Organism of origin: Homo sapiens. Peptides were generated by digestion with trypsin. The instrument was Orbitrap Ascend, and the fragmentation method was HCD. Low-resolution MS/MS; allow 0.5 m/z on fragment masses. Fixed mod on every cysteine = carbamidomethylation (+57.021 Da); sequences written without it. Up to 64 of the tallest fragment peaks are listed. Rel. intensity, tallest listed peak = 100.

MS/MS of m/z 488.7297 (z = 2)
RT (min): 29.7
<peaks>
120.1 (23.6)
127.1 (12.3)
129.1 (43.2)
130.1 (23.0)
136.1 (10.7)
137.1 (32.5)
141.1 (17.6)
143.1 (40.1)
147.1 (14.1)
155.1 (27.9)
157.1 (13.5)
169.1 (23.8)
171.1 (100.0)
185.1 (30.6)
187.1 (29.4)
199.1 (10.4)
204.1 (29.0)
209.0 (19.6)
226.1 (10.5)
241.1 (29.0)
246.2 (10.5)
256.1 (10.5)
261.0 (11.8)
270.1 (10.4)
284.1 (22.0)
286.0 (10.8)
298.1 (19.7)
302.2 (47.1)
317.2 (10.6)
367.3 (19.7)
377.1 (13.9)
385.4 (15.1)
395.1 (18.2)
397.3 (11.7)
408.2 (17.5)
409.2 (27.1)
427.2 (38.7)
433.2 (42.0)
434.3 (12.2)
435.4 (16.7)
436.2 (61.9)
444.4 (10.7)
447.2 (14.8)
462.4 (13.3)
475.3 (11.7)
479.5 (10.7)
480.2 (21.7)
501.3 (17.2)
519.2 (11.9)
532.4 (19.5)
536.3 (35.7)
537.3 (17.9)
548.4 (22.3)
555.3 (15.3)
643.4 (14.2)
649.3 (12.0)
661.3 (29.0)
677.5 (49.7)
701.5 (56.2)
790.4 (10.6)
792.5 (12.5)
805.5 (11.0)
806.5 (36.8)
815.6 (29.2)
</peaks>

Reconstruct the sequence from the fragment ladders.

The precursor appears at m/z 488.7297 with charge 2+; its neutral mass is 975.445 Da.

y series (read from the C-terminus; start 19.018, water plus a proton):
y 155.1: +136.1 = an unassigned stretch
y 302.2: +147.1 = F
y 433.2: +131.0 = M
y 532.4: +99.2 = V
y 661.3: +128.9 = E
y 790.4: +129.1 = E
From the end of the y ladder to the whole peptide (MH+): 186.1 = a gap that fits W, or A + D, or E + G, or S + V (order open)

Result: [186.1]EEVMF[136.1], incomplete where a mass is shown.

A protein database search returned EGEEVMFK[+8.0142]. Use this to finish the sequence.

EG weighs 186.064, for the gap of 186.1.
K[+8.0142] weighs 136.109, for the gap of 136.1.
Whole peptide: calculated 975.446 Da, measured 975.445.

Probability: 99%
Annotation: y2 at 302.2, y3 at 433.2, y1-H2O at 137.1, b2 at 187.1, y5 at 661.3, y1 at 155.1, b2-H2O at 169.1, imm F at 120.1, b3-H2O at 298.1, y4 at 532.4, y3 isotope at 434.3, y6 at 790.4